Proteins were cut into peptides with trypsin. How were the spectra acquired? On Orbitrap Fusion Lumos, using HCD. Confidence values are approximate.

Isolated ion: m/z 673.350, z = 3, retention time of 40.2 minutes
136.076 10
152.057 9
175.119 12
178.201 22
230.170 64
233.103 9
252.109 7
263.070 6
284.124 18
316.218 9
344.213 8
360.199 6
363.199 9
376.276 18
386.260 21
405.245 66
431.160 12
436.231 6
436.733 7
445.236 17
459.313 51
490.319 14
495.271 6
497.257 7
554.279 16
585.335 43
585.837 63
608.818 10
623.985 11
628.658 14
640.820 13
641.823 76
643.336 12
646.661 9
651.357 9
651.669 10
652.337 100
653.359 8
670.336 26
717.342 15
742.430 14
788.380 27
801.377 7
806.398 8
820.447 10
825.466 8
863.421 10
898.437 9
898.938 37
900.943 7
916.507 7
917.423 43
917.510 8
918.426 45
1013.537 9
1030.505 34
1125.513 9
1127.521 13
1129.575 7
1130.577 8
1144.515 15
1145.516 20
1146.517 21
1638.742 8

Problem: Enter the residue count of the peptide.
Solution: Residues: 16.

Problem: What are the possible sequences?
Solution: TK(tmt)PADM(ox)VIEAYGHGQR
Probability: 0.99

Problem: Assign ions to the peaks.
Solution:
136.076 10 immonium Y
152.057 9 unknown
175.119 12 y1
178.201 22 unknown
230.170 64 cleaved tag
233.103 9 unknown
252.109 7 GHG internal
263.070 6 unknown
284.124 18 PAD internal
316.218 9 unknown
344.213 8 unknown
360.199 6 y3
363.199 9 unknown
376.276 18 unknown
386.260 21 unknown
405.245 66 unknown
431.160 12 PADM(ox) internal
436.231 6 b6-H2O(2+)
436.733 7 unknown
445.236 17 b6(2+)
459.313 51 b2
490.319 14 unknown
495.271 6 unknown
497.257 7 y4
554.279 16 y5
585.335 43 unknown
585.837 63 unknown
608.818 10 unknown
623.985 11 unknown
628.658 14 unknown
640.820 13 unknown
641.823 76 unknown
643.336 12 unknown
646.661 9 unknown
651.357 9 b10(2+)
651.669 10 unknown
652.337 100 unknown
653.359 8 unknown
670.336 26 unknown
717.342 15 y6
742.430 14 b5
788.380 27 y7
801.377 7 unknown
806.398 8 unknown
820.447 10 unknown
825.466 8 b6-CH4SO
863.421 10 unknown
898.437 9 unknown
898.938 37 unknown
900.943 7 unknown
916.507 7 unknown
917.423 43 y8
917.510 8 unknown
918.426 45 y8 M+1
1013.537 9 unknown
1030.505 34 y9
1125.513 9 unknown
1127.521 13 unknown
1129.575 7 y10
1130.577 8 y10 M+1
1144.515 15 unknown
1145.516 20 unknown
1146.517 21 unknown
1638.742 8 unknown

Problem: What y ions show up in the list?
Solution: y1, y3, y4, y5, y6, y7, y8, y9 and y10.